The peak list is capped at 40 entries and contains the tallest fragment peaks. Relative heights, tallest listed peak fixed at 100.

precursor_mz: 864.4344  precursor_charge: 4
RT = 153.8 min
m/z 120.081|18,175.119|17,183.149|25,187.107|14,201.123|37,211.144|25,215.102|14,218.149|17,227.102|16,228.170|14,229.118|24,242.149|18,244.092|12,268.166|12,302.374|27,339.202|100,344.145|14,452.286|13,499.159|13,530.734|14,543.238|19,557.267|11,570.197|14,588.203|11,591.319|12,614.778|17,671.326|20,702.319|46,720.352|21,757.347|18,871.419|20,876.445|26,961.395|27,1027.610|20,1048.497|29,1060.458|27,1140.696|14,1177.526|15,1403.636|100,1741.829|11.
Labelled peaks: y2 at 218.15 | y5 at 591.32 | y6 at 720.35 | y8 at 876.45 | y10 at 1048.50 | y11 at 1177.53 | y13 at 1403.64 | y13²⁺ at 702.32 | y16 at 1741.83 | y16²⁺ at 871.42 | b2 at 229.12 | b3 at 344.15 | b5 at 543.24 | b9 at 961.40 | b10 at 1060.46 | y14-H2O²⁺ at 757.35 | a2 at 201.12 | int LP-CO at 183.15 | int VS at 187.11 | int LP at 211.14 | int PE at 227.10 | int LQ at 242.15 | int DQ at 244.09 | int GLP at 268.17 | int PLQ at 339.20 | int LPLQ at 452.29
Peptide: DLDQASMEAVVSLLAGLPLQPEEGDGVELMEAK
P(correct): 0.90
Other possibilities: -
Mods: none | Calculated mass: 3453.6895 Da | Precursor error: +5.5 ppm | Explained intensity: 76% | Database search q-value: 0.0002 | Order not fixed by the main ion series: D1-L2, Q4-A5, S6-A9, V11-L17, P18-Q20, P21-E22, G24-D25, G26-V27, L29-E31, A32-K33

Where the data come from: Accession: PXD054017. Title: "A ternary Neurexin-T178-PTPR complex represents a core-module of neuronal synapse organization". Organisms in this study: Mus musculus and Rattus norvegicus. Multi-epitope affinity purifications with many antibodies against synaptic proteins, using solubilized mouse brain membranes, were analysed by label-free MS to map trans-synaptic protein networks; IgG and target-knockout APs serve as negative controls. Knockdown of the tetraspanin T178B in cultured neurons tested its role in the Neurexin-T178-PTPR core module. Sample conditions: material: brain membrane fraction; treatment: none (input membranes); method: Q Exactive HF-X, HCD top25. The proteins had been digested by trypsin. MS/MS fragmentation: HCD.